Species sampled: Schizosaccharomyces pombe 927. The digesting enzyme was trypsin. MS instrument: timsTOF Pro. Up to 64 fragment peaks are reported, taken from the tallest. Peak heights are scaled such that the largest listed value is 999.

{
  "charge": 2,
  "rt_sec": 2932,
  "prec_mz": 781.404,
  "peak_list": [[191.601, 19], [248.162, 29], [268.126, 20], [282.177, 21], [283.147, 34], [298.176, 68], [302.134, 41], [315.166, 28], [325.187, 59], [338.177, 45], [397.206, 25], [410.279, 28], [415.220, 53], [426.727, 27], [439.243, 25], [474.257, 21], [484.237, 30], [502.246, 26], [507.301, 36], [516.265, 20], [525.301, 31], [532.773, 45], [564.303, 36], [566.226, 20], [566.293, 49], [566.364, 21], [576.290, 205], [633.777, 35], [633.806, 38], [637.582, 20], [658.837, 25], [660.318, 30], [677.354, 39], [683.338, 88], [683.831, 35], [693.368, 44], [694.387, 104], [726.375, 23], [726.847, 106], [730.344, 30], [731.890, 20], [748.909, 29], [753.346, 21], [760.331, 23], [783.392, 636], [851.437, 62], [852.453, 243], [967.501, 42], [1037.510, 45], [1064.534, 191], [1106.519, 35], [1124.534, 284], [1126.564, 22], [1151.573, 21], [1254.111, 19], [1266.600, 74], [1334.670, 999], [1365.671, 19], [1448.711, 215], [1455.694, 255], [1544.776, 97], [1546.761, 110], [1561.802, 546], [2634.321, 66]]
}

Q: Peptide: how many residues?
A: 15 amino acid residues.

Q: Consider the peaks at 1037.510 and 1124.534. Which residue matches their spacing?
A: The gap equals 87.024 and corresponds to serine (S), which has a residue mass of 87.032.

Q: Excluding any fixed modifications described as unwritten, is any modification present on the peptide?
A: Modifications to report: none.

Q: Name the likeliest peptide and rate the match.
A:
* INPISGEASEGFKGR (very high)

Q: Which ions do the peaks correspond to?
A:
507.301: y(4)+
693.368: y(6)+
851.437: y(8)+
1037.510: y(10)+
1124.534: y(11)+
1334.670: y(13)+
1448.711: y(14)+
325.187: b(3)+
525.301: b(5)+
1106.519: y(11)-H2O+
658.837: y(13)-H2O++
1561.802: precursor+
298.176: internal-PIS
484.237: internal-PISGE

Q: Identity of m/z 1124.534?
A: The ion at m/z 1124.534 is y(11)+, corresponding to the last 11 residues (SGEASEGFKGR), charge 1+.